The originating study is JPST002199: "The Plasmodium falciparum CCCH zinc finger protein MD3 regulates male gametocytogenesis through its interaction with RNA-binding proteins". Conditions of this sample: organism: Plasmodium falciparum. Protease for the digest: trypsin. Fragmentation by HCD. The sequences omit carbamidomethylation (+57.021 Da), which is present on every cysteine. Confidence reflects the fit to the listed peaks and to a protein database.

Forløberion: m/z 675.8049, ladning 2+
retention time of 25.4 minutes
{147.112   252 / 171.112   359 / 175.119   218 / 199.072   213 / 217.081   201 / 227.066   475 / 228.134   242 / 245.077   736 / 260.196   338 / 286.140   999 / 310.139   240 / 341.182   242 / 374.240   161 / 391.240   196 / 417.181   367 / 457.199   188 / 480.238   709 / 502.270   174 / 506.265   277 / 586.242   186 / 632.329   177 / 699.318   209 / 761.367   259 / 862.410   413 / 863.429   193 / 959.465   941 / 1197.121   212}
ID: EDFPTEEELNK, very high
Mods: none; Formula: C58H87N13O24; Calculated monoisotopic mass: 1349.5987 Da; Precursor error: -2.5 ppm; Explained intensity: 52%; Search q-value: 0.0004; Precursor neutral mass: 1349.595 Da
Labelled peaks: [(147.112, "y1"), (217.081, "a2"), (227.066, "b2-H2O"), (228.134, "int LN"), (245.077, "b2"), (374.240, "y3"), (480.238, "y8++"), (632.329, "y5"), (699.318, "int PTEEEL"), (761.367, "y6"), (862.410, "y7"), (959.465, "y8")]